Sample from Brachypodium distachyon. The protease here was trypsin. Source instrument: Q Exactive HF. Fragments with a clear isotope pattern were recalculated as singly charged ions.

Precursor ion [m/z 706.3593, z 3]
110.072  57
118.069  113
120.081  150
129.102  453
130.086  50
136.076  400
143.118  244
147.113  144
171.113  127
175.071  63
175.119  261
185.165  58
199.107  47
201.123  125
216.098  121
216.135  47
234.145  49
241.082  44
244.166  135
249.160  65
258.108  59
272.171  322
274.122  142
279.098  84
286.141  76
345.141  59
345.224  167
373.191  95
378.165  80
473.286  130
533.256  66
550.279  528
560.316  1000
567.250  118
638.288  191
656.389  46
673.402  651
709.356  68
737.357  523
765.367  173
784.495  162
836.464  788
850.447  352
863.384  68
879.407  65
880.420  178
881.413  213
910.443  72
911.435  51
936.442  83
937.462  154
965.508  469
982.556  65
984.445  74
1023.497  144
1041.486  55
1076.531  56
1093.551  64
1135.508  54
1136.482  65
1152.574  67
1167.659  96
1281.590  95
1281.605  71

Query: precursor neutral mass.
From (m/z − 1.00728) × 3 we get 2116.056 Da.

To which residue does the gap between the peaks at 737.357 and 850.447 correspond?
Subtraction gives 113.090, which matches the residue mass of leucine or isoleucine (L/I) (113.084).

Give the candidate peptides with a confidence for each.
GDGTHVAVLSSQEYISQGLR
Assignment confidence: very high
Lower-ranked matches: none

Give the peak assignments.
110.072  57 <imm(H)>
118.069  113 <none>
120.081  150 <none>
129.102  453 <none>
130.086  50 <none>
136.076  400 <imm(Y)>
143.118  244 <VA-CO internal>
147.113  144 <none>
171.113  127 <VA internal>
175.071  63 <SS internal>
175.119  261 <y1>
185.165  58 <none>
199.107  47 <none>
201.123  125 <LS internal>
216.098  121 <SQ internal>
216.135  47 <none>
234.145  49 <none>
241.082  44 <none>
244.166  135 <none>
249.160  65 <none>
258.108  59 <QE internal>
272.171  322 <none>
274.122  142 <none>
279.098  84 <none>
286.141  76 <none>
345.141  59 <SQE internal>
345.224  167 <y3>
373.191  95 <none>
378.165  80 <none>
473.286  130 <y4>
533.256  66 <none>
550.279  528 <none>
560.316  1000 <y5>
567.250  118 <b6>
638.288  191 <b7>
656.389  46 <none>
673.402  651 <y6>
709.356  68 <none>
737.357  523 <b8>
765.367  173 <none>
784.495  162 <none>
836.464  788 <y7>
850.447  352 <b9>
863.384  68 <none>
879.407  65 <none>
880.420  178 <none>
881.413  213 <none>
910.443  72 <none>
911.435  51 <none>
936.442  83 <none>
937.462  154 <b10>
965.508  469 <y8>
982.556  65 <none>
984.445  74 <none>
1023.497  144 <none>
1041.486  55 <none>
1076.531  56 <y9-NH3>
1093.551  64 <y9>
1135.508  54 <none>
1136.482  65 <none>
1152.574  67 <b12>
1167.659  96 <none>
1281.590  95 <none>
1281.605  71 <b13>

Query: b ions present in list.
b6, b7, b8, b9, b10, b12 and b13.

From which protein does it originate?
Ribulose bisphosphate carboxylase/oxygenase activase, chloroplastic (LOC100836073, I1IJ15), residues 92 to 111.